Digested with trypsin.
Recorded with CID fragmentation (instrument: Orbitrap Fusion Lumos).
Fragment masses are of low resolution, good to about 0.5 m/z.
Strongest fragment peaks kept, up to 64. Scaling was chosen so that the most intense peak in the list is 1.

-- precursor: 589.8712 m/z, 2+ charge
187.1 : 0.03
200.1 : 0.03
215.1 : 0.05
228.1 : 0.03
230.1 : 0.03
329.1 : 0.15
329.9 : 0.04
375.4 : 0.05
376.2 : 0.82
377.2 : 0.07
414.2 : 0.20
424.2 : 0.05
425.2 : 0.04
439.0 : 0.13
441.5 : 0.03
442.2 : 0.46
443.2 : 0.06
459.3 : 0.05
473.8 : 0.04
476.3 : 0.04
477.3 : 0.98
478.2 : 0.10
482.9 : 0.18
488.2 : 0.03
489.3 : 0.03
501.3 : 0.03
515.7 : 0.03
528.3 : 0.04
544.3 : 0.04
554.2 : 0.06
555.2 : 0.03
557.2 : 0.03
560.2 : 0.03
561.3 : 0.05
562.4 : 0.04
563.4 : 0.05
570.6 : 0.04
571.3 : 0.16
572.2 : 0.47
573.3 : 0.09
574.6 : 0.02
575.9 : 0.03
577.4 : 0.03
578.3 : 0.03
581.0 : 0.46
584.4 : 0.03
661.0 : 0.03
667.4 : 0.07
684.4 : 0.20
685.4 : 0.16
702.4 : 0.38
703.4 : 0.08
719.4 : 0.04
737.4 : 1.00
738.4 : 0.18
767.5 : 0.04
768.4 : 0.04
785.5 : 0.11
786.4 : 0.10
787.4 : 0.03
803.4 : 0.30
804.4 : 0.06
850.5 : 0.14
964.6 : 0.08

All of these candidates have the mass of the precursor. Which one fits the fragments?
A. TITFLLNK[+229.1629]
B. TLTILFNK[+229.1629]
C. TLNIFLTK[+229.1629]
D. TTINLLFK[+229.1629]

C, peptide TLNIFLTK[+229.1629]. The number of matched b and y ions is 6 for A, 6 for B, 11 for C and 4 for D.

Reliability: almost certain, 99%
Identified fragments: 737.4 is y4, 477.3 is y2, 376.2 is y1, 581.0 is parent-H2O 2+, 442.2 is b4, 702.4 is b6, 803.4 is b7, 684.4 is b6-H2O, 414.2 is a4, 738.4 is y4 isotope, 482.9 is y6 2+, 571.3 is b5-H2O, 329.1 is b3, 850.5 is y5, 785.5 is b7-H2O, 478.2 is y2 isotope, 964.6 is y6, 703.4 is b6 isotope, 377.2 is y1 isotope, 443.2 is b4 isotope, 804.4 is b7 isotope, 561.3 is a5, 215.1 is b2, 424.2 is b4-H2O, 459.3 is y2-H2O, 719.4 is y4-H2O, 187.1 is a2